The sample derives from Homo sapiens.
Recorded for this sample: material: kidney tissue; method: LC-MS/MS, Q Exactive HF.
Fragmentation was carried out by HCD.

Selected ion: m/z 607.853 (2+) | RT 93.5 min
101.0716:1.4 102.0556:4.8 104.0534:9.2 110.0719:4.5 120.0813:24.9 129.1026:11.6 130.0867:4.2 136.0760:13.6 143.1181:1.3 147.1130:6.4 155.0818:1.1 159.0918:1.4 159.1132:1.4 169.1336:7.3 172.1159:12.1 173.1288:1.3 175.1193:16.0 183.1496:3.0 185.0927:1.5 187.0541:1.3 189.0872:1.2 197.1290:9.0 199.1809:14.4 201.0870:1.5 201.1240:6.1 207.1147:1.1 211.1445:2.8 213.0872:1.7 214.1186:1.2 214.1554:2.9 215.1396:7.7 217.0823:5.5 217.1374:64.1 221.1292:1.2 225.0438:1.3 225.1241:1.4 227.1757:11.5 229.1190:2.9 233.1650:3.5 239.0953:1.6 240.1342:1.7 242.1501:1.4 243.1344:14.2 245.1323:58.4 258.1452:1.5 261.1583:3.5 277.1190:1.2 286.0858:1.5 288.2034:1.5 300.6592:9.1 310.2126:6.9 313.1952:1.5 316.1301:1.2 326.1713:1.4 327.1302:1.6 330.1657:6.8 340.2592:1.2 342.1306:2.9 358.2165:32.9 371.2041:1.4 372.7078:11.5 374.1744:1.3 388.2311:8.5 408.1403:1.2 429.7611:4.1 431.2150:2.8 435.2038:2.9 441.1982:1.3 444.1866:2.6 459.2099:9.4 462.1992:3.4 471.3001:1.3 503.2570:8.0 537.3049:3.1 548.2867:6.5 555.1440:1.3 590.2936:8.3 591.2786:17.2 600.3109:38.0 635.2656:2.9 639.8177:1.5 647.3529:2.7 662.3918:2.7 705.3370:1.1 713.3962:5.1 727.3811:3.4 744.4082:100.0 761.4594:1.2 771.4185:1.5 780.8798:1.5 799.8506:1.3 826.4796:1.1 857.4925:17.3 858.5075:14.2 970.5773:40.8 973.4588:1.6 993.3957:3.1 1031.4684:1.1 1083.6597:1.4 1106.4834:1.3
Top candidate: MILLPVIMER [very high]
Mods: none; Elemental formula: C55H99N13O13S2; Calculated mass: 1213.6927 Da; Intensity explained: 56%; Protein: Sideroflexin-2 (SFXN2, Q96NB2); Taxon: Homo sapiens; Neutral mass: 1213.691 Da; Residues whose order the peaks leave open: M8-E9
Matched peaks: 102.0556 -> imm(E) | 104.0534 -> imm(M) | 169.1336 -> int(PV-CO) | 175.1193 -> y1 | 183.1496 -> int(LP-CO) | 197.1290 -> int(PV) | 199.1809 -> int(IL-CO) | 211.1445 -> int(LP) | 217.1374 -> a2 | 227.1757 -> int(IL) | 245.1323 -> b2 | 310.2126 -> int(LPV) | 340.2592 -> int(ILL) | 358.2165 -> b3 | 372.7078 -> y6^2 | 374.1744 -> int(IME) | 435.2038 -> y3 | 471.3001 -> b4 | 548.2867 -> y4 | 647.3529 -> y5 | 727.3811 -> y6-NH3 | 744.4082 -> y6 | 857.4925 -> y7 | 970.5773 -> y8 | 1083.6597 -> y9